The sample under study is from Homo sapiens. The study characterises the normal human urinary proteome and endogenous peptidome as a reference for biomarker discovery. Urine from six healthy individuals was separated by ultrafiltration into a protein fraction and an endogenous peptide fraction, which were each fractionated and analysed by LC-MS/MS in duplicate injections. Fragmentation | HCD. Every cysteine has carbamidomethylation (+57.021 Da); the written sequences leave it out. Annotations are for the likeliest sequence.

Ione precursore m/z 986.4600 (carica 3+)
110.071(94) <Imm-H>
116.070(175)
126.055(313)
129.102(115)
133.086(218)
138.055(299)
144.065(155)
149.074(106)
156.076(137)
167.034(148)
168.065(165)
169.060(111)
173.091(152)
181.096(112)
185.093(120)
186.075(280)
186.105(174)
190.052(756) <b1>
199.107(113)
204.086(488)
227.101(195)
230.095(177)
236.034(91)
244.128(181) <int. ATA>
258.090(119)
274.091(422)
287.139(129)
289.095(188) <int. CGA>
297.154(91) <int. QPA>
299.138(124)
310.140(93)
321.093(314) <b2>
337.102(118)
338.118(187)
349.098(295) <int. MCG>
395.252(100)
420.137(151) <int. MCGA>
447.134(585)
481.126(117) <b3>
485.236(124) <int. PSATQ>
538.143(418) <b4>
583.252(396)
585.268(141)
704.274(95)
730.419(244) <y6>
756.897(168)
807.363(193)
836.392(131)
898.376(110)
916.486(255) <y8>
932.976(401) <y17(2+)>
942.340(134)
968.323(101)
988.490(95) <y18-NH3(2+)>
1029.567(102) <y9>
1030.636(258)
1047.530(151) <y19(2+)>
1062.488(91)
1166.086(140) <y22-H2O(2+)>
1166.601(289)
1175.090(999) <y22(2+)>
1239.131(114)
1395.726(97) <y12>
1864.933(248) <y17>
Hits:
1. [Acetyl]-M[Oxidation]MCGAPSATQPATAETQHIADQVRSQL [80%]
2. [Acetyl]-MM[Oxidation]CGAPSATQPATAETQHIADQVRSQL [10%]
Protein match: Cystatin-B (CSTB, P04080) | Position in protein: 1-27 | Protein's organism: Homo sapiens | Measured neutral mass: 2956.358 Da